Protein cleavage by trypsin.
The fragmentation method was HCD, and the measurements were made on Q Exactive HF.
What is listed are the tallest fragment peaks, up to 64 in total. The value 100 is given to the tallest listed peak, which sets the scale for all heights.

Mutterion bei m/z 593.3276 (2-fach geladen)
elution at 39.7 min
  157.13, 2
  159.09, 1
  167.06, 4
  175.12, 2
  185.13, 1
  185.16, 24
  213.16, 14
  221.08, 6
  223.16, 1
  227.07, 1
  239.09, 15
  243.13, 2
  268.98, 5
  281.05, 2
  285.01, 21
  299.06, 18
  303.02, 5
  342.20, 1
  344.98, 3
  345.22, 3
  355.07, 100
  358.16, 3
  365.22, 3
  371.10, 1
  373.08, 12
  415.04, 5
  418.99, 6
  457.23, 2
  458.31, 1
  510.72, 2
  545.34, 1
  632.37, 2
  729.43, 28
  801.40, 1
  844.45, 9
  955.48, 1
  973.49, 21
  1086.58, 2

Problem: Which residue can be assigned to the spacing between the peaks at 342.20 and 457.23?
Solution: Between the peaks lies a gap of 115.03, matching aspartate (D), for which the residue mass is 115.03.

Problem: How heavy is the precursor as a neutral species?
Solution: Neutral mass: 1184.641 Da; formula: (m/z − 1.00728) × 2.

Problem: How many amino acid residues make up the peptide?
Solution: 11 residues long.

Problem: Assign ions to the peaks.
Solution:
175.12	y1
185.16	a2
213.16	b2
342.20	b3
345.22	y3
358.16	internal LED
365.22	y7++
457.23	b4
458.31	y4
545.34	y5
632.37	y6
729.43	y7
844.45	y8
955.48	y9-H2O
973.49	y9
1086.58	y10

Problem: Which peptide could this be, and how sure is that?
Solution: VLEDPSSIGLR
Estimated confidence: confident
Other candidates: none

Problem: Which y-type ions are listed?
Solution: y1, y3, y4, y5, y6, y7, y8, y9 and y10.